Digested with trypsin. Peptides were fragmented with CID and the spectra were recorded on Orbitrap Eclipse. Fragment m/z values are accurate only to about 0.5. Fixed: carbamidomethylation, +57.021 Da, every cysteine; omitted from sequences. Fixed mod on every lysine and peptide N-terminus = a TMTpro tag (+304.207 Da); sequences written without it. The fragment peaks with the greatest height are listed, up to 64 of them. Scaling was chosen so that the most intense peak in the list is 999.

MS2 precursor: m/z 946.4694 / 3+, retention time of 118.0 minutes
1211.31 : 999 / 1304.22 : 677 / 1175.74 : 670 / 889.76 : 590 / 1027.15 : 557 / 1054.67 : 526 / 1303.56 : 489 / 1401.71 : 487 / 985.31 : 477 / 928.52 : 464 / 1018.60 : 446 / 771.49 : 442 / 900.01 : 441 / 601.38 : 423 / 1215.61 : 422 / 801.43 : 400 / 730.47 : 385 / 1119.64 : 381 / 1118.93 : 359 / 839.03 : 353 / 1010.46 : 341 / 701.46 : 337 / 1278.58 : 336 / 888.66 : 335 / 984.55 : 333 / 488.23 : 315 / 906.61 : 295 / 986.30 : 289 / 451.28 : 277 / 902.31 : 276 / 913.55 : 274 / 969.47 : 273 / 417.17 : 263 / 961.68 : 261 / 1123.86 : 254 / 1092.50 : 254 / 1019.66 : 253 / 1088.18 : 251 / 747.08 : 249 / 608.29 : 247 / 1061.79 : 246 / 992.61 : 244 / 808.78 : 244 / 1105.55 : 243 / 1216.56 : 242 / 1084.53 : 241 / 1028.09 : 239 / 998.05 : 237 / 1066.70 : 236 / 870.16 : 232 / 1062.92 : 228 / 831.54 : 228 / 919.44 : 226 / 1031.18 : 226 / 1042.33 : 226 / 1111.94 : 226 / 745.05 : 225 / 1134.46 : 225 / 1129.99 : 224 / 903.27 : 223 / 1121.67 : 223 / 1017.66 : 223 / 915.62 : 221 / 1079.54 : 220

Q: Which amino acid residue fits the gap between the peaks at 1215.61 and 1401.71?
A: That is a gap of 186.10, so it matches tryptophan (W) (residue mass 186.08).

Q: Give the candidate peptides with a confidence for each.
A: LYSTSIDMWSAGCIFAELANAGR
Chance of being right: 0.99
Other possibilities: none

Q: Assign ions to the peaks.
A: {"417.17": "y4", "488.23": "y5", "601.38": "y6", "730.47": "y7", "745.05": "b10++", "771.49": "b11-H2O++", "801.43": "y8", "808.78": "b12++", "969.47": "b6", "1054.67": "b16++", "1084.53": "b7", "1118.93": "b17++", "1175.74": "b18++", "1211.31": "b19++", "1215.61": "b8", "1216.56": "b8 isotope", "1278.58": "y12", "1303.56": "b21++", "1401.71": "b9"}

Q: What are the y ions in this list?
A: y4, y5, y6, y7, y8 and y12.